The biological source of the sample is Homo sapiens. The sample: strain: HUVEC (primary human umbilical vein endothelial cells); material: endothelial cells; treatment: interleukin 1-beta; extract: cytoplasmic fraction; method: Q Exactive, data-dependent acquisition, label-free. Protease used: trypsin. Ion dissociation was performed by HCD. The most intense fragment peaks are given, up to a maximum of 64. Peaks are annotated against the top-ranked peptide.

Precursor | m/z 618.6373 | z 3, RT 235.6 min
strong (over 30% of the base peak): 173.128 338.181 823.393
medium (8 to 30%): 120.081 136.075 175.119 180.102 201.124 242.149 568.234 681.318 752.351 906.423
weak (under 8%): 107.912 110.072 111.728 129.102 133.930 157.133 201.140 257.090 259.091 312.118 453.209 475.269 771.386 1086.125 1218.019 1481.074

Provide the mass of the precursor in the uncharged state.
That works out to 1852.890 Da: (m/z − 1.00728) × 3.

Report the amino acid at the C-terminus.
R, arginine.

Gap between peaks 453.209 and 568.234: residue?
The residue mass of aspartate (D) is 115.027, which matches the gap of 115.025.

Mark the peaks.
175.119	y1 +R
338.181	y2 +Y
453.209	y3 +D
568.234	y4 +D
681.318	y5 +L
752.351	y6 +A
823.393	y7 +A
201.124	b2 +SL
771.386	b8
906.423	y8-CH4SO
173.128	a2
242.149	ALG internal
259.091	EE internal
136.075	imm. Y

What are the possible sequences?
SLEEALGALM(ox)AALDDYR (confidence 0.99)

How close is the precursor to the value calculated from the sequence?
Calculation gives m/z 618.6365, hence an error of +1.3 ppm.

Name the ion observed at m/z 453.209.
m/z 453.209 represents y3, namely the last 3 residues (DYR), charge 1+.

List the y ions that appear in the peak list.
y1, y2, y3, y4, y5, y6 and y7.

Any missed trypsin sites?
Missed sites: 0.